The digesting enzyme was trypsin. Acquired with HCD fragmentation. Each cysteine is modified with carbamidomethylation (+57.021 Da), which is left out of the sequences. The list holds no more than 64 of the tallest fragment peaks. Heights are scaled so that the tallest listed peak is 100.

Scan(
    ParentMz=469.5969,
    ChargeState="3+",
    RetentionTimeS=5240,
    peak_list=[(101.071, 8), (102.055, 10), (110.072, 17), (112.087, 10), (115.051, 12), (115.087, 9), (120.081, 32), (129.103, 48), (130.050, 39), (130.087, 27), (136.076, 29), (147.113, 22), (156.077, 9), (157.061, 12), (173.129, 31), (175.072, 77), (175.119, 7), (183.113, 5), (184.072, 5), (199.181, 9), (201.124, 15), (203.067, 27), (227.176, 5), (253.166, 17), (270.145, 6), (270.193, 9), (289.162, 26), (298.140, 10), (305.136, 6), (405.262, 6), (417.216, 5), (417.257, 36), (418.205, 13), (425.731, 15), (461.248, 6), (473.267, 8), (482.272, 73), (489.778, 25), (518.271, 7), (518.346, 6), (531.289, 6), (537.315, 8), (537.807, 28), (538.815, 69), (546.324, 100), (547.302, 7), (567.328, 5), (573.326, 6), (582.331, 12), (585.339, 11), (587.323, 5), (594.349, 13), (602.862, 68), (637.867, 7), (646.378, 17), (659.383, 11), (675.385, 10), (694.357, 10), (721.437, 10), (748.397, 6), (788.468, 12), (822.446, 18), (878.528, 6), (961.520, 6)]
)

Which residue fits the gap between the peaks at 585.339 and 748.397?
For a gap of 163.058, the match is tyrosine (Y), with residue mass 163.063.

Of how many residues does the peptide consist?
Number of residues: 11.

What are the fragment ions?
102.06 (imm(E)), 112.09 (imm(R-NH3)), 129.10 (y1-H2O), 130.09 (y1-NH3), 136.08 (imm(Y)), 147.11 (y1), 173.13 (SL-CO internal), 175.07 (a2), 183.11 (SL-H2O internal), 199.18 (LL-CO internal), 201.12 (SL internal), 203.07 (b2), 227.18 (LL internal), 270.19 (LR internal), 298.14 (b3-H2O), 417.26 (y3), 489.78 (y7++), 537.32 (y8-H2O++), 537.81 (y8-NH3++), 546.32 (y8++), 567.33 (b5-H2O), 585.34 (b5), 594.35 (y9-NH3++), 602.86 (y9++), 637.87 (y10-NH3++), 646.38 (y10++), 659.38 (y5), 748.40 (b6), 822.45 (y6), 961.52 (y7-NH3)

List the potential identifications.
DSLLRYLENRK
Estimated confidence: 0.99

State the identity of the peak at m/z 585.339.
The peak at m/z 585.339 is the ion b5, which here means the first 5 residues (DSLLR), charge 1+.